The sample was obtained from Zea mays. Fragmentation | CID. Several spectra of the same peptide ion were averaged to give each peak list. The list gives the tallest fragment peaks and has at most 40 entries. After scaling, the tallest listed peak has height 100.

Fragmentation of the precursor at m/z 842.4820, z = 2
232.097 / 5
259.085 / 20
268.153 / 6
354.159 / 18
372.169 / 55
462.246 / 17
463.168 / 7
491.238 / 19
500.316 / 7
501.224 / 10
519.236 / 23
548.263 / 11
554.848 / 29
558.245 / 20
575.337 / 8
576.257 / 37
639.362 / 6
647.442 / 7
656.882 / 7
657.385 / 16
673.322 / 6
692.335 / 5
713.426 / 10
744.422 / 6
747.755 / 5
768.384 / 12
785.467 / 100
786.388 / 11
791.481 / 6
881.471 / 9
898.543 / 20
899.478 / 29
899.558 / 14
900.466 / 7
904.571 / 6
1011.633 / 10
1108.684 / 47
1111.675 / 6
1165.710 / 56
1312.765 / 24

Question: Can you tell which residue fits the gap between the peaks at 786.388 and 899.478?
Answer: The gap amounts to 113.090; the matching residue is leucine or isoleucine (L/I) at residue mass 113.084.

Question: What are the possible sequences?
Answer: EEIFGPLLPIITVDK
P(correct): 99%
Other possibilities: nothing close

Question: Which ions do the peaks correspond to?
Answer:
259.09 → b2
354.16 → b3-H2O
372.17 → b3
462.25 → y4
491.24 → a4
501.22 → b4-H2O
519.24 → b4
548.26 → a5
554.85 → y10++
558.25 → b5-H2O
575.34 → y5
576.26 → b5
639.36 → internal PIITVD
647.44 → internal PLLPII
656.88 → y12++
673.32 → b6
713.43 → y13++
768.38 → b7-H2O
785.47 → y7
786.39 → b7
881.47 → b8-H2O
898.54 → y8
899.48 → b8
899.56 → y8 iso1
1011.63 → y9
1108.68 → y10
1165.71 → y11
1312.77 → y12

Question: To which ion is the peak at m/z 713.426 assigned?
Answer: The signal at m/z 713.426 is annotated y13++: the last 13 residues (IFGPLLPIITVDK), charge 2+.